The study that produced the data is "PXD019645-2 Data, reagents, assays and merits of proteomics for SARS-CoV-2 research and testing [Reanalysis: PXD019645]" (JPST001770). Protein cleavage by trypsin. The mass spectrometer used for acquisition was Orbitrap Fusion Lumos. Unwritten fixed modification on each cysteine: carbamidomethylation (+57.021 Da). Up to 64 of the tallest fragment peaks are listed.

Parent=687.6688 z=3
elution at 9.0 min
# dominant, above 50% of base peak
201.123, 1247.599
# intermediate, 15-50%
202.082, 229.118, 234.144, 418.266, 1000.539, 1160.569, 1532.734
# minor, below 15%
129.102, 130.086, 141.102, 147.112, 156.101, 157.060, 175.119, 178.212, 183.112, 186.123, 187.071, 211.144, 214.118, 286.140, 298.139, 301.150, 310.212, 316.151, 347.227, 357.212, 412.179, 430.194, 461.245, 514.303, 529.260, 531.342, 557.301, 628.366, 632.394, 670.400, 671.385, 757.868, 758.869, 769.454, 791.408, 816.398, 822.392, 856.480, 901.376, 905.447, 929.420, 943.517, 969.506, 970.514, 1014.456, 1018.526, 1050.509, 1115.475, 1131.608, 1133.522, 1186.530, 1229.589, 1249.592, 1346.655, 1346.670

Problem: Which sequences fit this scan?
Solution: DISNVGEVSCGSSHTIALSK (very strong, 99%)

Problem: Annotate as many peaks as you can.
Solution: 147.112 y1, 234.144 y2, 347.227 y3, 418.266 y4, 632.394 y6, 769.454 y7, 856.480 y8, 943.517 y9, 1000.539 y10, 1160.569 y11, 1247.599 y12, 1346.670 y13, 1532.734 y15, 816.398 y16++, 229.118 b2, 316.151 b3, 430.194 b4, 529.260 b5, 129.102 y1-H2O, 130.086 y1-NH3, 1229.589 y12-H2O, 757.868 y15-H2O++, 298.139 b3-H2O, 412.179 b4-H2O, 201.123 a2, 186.123 int(NV-CO), 187.071 int(GE), 202.082 int(SN), 214.118 int(NV), 286.140 int(VGE), 301.150 int(SNV)

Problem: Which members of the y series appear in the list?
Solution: y1, y2, y3, y4, y6, y7, y8, y9, y10, y11, y12, y13, y15 and y16.

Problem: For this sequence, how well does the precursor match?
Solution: The calculated value is m/z 687.6688, and the resulting error is +0.1 ppm.

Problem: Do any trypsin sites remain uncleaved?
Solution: There are none.

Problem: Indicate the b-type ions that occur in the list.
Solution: b2, b3, b4 and b5.